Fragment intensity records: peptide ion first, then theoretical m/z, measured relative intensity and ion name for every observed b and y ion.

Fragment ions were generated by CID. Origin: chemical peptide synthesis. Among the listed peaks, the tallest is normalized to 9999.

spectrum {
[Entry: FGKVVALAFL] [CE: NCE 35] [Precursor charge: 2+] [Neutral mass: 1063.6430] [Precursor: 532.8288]
|mass/charge|Height|Annotation|
|-----|-----|-----|
|279.170|3798|y2|
|333.192|700|b3|
|350.207|1800|y3|
|358.229|100|b7 2+|
|393.747|1400|b8 2+|
|432.261|1100|b4|
|463.292|800|y4|
|467.281|9999|b9 2+|
|602.366|1500|b6|
|633.397|200|y6|
|715.450|5200|b7|
|732.465|200|y7|
|786.487|9398|b8|
|933.556|2300|b9|
}

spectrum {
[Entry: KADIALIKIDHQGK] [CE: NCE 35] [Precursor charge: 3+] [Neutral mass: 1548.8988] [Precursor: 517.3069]
|mass/charge|Height|Annotation|
|-----|-----|-----|
|204.134|200|y2|
|315.166|400|b3|
|332.193|300|y3|
|349.185|400|y6 2+|
|413.233|1000|y7 2+|
|428.250|100|b4|
|469.252|1800|y4|
|483.821|300|b9 2+|
|499.287|900|b5|
|526.317|200|y9 2+|
|541.334|800|b10 2+|
|561.835|700|y10 2+|
|584.279|1100|y5|
|609.864|1100|b11 2+|
|612.372|700|b6|
|618.377|800|y11 2+|
|673.893|800|b12 2+|
|675.891|1700|y12 2+|
|697.363|1999|y6|
|702.404|2600|b13 2+|
|711.409|9999|y13 2+|
|725.456|1300|b7|
|825.458|700|y7|
|853.551|300|b8|
|938.542|200|y8|
}

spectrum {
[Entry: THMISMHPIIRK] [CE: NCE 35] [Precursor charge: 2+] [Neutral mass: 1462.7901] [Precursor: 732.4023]
|mass/charge|Height|Annotation|
|-----|-----|-----|
|239.114|1400|b2|
|303.214|400|y2|
|370.154|3100|b3|
|416.298|200|y3|
|483.238|1000|b4|
|491.287|200|y8 2+|
|529.382|200|y4|
|547.829|200|y9 2+|
|570.270|800|b5|
|581.299|200|b10 2+|
|613.349|3000|y10 2+|
|626.435|4599|y5|
|659.350|6201|b11 2+|
|681.878|1600|y11 2+|
|701.311|9999|b6|
|763.494|2800|y6|
|838.370|2600|b7|
|894.534|1300|y7|
|935.423|400|b8|
|981.566|4099|y8|
|1048.507|400|b9|
|1094.650|2900|y9|
|1161.591|700|b10|
|1225.691|2800|y10|
|1317.692|500|b11|
}

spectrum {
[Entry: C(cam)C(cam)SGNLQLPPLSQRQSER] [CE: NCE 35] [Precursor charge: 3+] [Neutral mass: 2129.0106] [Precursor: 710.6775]
|mass/charge|Height|Annotation|
|-----|-----|-----|
|304.162|100|y2|
|321.069|400|b2|
|402.210|200|y6 2+|
|408.101|300|b3|
|445.726|600|y7 2+|
|465.122|100|b4|
|502.268|200|y8 2+|
|550.794|500|y9 2+|
|579.165|200|b5|
|599.320|9999|y10 2+|
|655.862|2400|y11 2+|
|675.353|1100|y5|
|692.249|900|b6|
|719.892|1300|y12 2+|
|776.434|1400|y13 2+|
|803.412|300|y6|
|820.308|300|b7|
|833.455|500|y14 2+|
|861.966|1999|y15 2+|
|905.482|5800|y16 2+|
|933.392|500|b8|
|978.457|200|b17 2+|
|985.497|400|y17 2+|
}

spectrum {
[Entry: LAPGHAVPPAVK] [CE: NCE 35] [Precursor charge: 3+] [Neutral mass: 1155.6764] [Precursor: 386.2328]
|mass/charge|Height|Annotation|
|-----|-----|-----|
|185.128|1000|b2|
|323.687|200|b7 2+|
|409.748|100|y8 2+|
|486.785|9999|y10 2+|
|511.324|100|y5|
|522.303|300|y11 2+|
}

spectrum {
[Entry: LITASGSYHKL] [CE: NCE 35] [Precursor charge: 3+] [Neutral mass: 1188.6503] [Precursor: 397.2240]
|mass/charge|Height|Annotation|
|-----|-----|-----|
|199.132|2199|y3 2+|
|227.175|1300|b2|
|431.725|400|y8 2+|
|482.248|9999|y9 2+|
|486.292|100|b5|
|529.785|1300|b10 2+|
|538.790|800|y10 2+|
|791.405|100|y7|
}

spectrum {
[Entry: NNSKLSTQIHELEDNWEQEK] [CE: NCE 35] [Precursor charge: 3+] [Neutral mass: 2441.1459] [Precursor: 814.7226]
|mass/charge|Height|Annotation|
|-----|-----|-----|
|267.132|200|y4 2+|
|276.155|200|y2|
|316.125|500|b3|
|322.672|100|b6 2+|
|360.172|100|y5 2+|
|373.196|100|b7 2+|
|404.214|500|y3|
|417.193|100|y6 2+|
|437.225|200|b8 2+|
|444.220|300|b4|
|474.707|100|y7 2+|
|493.767|100|b9 2+|
|533.257|500|y4|
|539.228|600|y8 2+|
|557.304|1000|b5|
|562.296|1899|b10 2+|
|595.770|200|y9 2+|
|626.818|5000|b11 2+|
|644.336|500|b6|
|660.291|300|y10 2+|
|683.360|1600|b12 2+|
|719.336|1200|y5|
|728.821|5497|y11 2+|
|745.384|400|b7|
|747.881|1899|b13 2+|
|785.363|1500|y12 2+|
|805.394|4799|b14 2+|
|833.379|3200|y6|
|849.392|400|y13 2+|
|862.416|1200|b15 2+|
|873.442|800|b8|
|899.916|1500|y14 2+|
|943.432|5898|y15 2+|
|948.406|3000|y7|
|955.456|1300|b16 2+|
|986.527|1899|b9|
|999.974|9999|y16 2+|
|1019.977|1500|b17 2+|
|1064.021|3899|y17 2+|
|1077.448|3200|y8|
|1084.006|1600|b18 2+|
|1107.537|4599|y18 2+|
|1123.585|400|b10|
|1148.527|2099|b19 2+|
|1164.559|200|y19 2+|
|1190.532|3899|y9|
|1252.628|200|b11|
|1319.575|2800|y10|
|1456.634|1100|y11|
|1569.718|100|y12|
}

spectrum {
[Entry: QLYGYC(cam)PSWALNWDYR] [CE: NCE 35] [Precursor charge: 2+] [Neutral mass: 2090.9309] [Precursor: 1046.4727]
|mass/charge|Height|Annotation|
|-----|-----|-----|
|338.182|1700|y2|
|405.213|600|b3|
|453.209|1100|y3|
|462.235|200|b4|
|625.298|1300|b5|
|639.289|1500|y4|
|654.312|200|y10 2+|
|734.327|900|y11 2+|
|753.331|4099|y5|
|785.329|1100|b6|
|844.370|800|y13 2+|
|866.416|2700|y6|
|882.381|200|b7|
|925.901|3899|y14 2+|
|937.453|4799|y7|
|969.413|300|b8|
|982.443|700|y15 2+|
|1123.532|1500|y8|
|1155.493|1100|b9|
|1210.564|800|y9|
|1226.530|700|b10|
|1307.617|9999|y10|
|1339.614|900|b11|
|1453.657|300|b12|
|1467.647|3300|y11|
|1630.711|400|y12|
|1639.736|400|b13|
|1687.732|1000|y13|
|1754.763|400|b14|
|1850.796|300|y14|
}

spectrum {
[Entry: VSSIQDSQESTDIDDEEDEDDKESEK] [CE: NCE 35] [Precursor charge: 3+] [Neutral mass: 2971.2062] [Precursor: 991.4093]
|mass/charge|Height|Annotation|
|-----|-----|-----|
|363.187|200|y3|
|387.224|300|b4|
|490.214|200|y8 2+|
|492.230|200|y4|
|515.282|500|b5|
|547.728|300|y9 2+|
|612.249|500|y10 2+|
|620.325|700|y5|
|630.309|400|b6|
|676.770|300|y11 2+|
|717.341|300|b7|
|734.284|900|y12 2+|
|735.352|700|y6|
|791.797|1400|y13 2+|
|845.400|800|b8|
|848.339|1300|y14 2+|
|850.379|200|y7|
|905.853|1100|y15 2+|
|956.377|1500|y16 2+|
|974.443|1100|b9|
|979.421|1600|y8|
|999.893|1600|y17 2+|
|1061.475|100|b10|
|1064.414|3300|y18 2+|
|1094.448|300|y9|
|1128.443|1300|y19 2+|
|1162.522|300|b11|
|1171.959|5297|y20 2+|
|1223.491|100|y10|
|1229.473|9999|y21 2+|
|1277.549|900|b12|
|1293.502|5297|y22 2+|
|1305.520|100|b23 2+|
|1350.044|1300|y23 2+|
|1352.534|400|y11|
|1390.633|300|b13|
|1393.560|1999|y24 2+|
|1413.558|200|b25 2+|
|1437.076|700|y25 2+|
|1467.561|400|y12|
|1505.660|400|b14|
|1582.588|200|y13|
|1620.687|100|b15|
}

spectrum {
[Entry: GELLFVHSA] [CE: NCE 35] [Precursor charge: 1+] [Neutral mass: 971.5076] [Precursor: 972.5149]
|mass/charge|Height|Annotation|
|-----|-----|-----|
|300.155|100|b3|
|314.146|1600|y3|
|413.239|1300|b4|
|560.308|1600|b5|
|659.376|1500|b6|
|673.367|1000|y6|
|786.451|1899|y7|
|796.435|9999|b7|
|883.467|8598|b8|
}

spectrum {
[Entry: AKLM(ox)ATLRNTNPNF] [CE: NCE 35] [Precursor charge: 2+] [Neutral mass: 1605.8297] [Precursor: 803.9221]
|mass/charge|Height|Annotation|
|-----|-----|-----|
|280.129|309|y2|
|313.223|309|b3|
|377.182|4536|y3|
|460.259|206|b4|
|491.225|721|y4|
|531.296|206|b5|
|574.296|206|y10 2+|
|615.835|1855|b11 2+|
|632.344|206|b6|
|647.814|103|y11 2+|
|664.361|206|b12 2+|
|704.356|1031|y12 2+|
|706.315|412|y6|
|721.383|5053|b13 2+|
|745.428|928|b7|
|768.404|1443|y13 2+|
|862.417|1031|y7|
|901.529|412|b8|
|975.501|515|y8|
|1015.572|619|b9|
|1076.548|825|y9|
|1116.619|1546|b10|
|1147.585|515|y10|
|1230.662|9999|b11|
|1294.621|721|y11|
|1407.705|721|y12|
}

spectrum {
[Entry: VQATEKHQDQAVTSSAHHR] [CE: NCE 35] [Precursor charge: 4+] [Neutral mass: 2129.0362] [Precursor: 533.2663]
|mass/charge|Height|Annotation|
|-----|-----|-----|
|175.119|200|y1|
|228.134|1000|b2|
|299.171|200|b3|
|312.178|300|y2|
|398.196|300|y7 2+|
|446.217|100|y12 3+|
|447.731|200|y8 2+|
|449.237|400|y3|
|461.741|300|b8 2+|
|483.249|200|y9 2+|
|491.903|700|y13 3+|
|508.586|800|b14 3+|
|519.254|300|b9 2+|
|520.274|800|y4|
|547.279|300|y10 2+|
|577.615|300|y15 3+|
|604.792|400|y11 2+|
|607.306|400|y5|
|611.298|1800|y16 3+|
|618.802|100|b11 2+|
|634.977|9999|y17 3+|
|652.649|600|b18 3+|
|668.821|500|y12 2+|
|677.663|1100|y18 3+|
|694.338|300|y6|
|718.860|200|b13 2+|
|737.351|800|y13 2+|
|795.386|600|y7|
|865.919|100|y15 2+|
|909.940|100|b17 2+|
}

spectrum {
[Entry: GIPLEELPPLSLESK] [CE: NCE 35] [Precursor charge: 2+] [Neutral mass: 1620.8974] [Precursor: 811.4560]
|mass/charge|Height|Annotation|
|-----|-----|-----|
|363.187|100|y3|
|381.250|100|b4|
|492.292|200|y9 2+|
|510.292|300|b5|
|563.304|400|y5|
|621.335|200|y11 2+|
|639.335|900|b6|
|676.388|1400|y6|
|726.403|9999|y13 2+|
|752.419|5097|b7|
|773.440|300|y7|
|782.945|800|y14 2+|
|849.472|100|b8|
|870.493|7597|y8|
|983.577|800|y9|
|1059.609|300|b10|
|1112.620|1100|y10|
|1241.662|500|y11|
|1259.725|400|b12|
|1388.767|300|b13|
|1451.799|200|y13|
}